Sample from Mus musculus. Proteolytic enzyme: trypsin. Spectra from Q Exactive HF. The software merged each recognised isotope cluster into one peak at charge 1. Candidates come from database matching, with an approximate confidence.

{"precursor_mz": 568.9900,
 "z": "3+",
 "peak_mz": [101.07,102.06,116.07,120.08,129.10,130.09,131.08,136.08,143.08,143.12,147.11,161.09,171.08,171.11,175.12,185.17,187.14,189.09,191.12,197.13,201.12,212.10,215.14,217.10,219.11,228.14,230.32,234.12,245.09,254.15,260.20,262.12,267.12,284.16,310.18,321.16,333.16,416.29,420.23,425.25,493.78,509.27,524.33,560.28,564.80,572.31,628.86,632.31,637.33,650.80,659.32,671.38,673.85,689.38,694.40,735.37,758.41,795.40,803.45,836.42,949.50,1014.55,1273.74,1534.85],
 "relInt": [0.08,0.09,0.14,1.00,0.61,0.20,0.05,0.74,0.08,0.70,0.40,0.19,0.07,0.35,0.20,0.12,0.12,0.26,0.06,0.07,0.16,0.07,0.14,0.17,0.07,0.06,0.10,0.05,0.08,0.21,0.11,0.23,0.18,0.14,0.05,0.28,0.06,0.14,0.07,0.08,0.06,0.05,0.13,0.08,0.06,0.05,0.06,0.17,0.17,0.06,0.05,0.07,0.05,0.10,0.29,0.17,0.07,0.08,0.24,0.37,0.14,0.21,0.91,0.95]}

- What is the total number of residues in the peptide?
  Number of residues: 15.

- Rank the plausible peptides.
  VAFNPEQRPLHGVLK
Match probability: 0.99
Other contenders: none found

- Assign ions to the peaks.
  imm Q = 101.07, imm E = 102.06, imm F = 120.08, y1-H2O = 129.10, y1-NH3 = 130.09, a2 = 143.12, y1 = 147.11, b2 = 171.11, internal AF-CO = 191.12, internal NP = 212.10, internal AF = 219.11, internal FN-CO = 234.12, y2 = 260.20, internal FN = 262.12, internal AFN = 333.16, y4 = 416.29, y9++ = 524.33, y11-NH3++ = 628.86, b12++ = 673.85, y12++ = 694.40, y14++ = 803.45, y11 = 1273.74, y13 = 1534.85

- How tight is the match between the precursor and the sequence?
  The theoretical m/z is 568.9897, which gives an error of +0.6 ppm.

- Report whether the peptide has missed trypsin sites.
  It has none.

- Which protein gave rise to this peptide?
  Ribosomal RNA processing protein 1 homolog B (Rrp1b, Q91YK2), residues 679 to 693.